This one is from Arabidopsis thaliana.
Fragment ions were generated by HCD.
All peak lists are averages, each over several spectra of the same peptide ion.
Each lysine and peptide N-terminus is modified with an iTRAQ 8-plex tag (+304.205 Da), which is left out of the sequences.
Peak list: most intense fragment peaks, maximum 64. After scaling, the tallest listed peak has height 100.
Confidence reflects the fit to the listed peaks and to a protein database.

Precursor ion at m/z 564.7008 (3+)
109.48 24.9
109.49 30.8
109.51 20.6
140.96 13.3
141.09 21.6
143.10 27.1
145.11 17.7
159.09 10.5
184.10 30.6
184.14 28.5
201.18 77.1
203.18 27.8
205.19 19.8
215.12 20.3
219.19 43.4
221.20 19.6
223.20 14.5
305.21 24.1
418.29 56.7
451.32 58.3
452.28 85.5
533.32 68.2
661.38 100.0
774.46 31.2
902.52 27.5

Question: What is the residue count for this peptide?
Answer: A total of 9 residues.

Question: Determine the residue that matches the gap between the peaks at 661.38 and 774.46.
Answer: Spacing 113.08 -> leucine or isoleucine (L/I), residue mass 113.08.

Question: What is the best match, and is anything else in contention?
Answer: LDQLQLLIK
P(correct): 99%

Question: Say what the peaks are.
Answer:
b3: 661.38
b2: 533.32
y1: 451.32
b1: 418.29
b4: 774.46
b5: 902.52
whole tag: 305.21

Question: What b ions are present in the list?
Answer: b1, b2, b3, b4 and b5.

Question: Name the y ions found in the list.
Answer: y1.

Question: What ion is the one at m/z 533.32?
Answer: The peak at m/z 533.32 is b2: the first 2 residues (LD), charge 1+.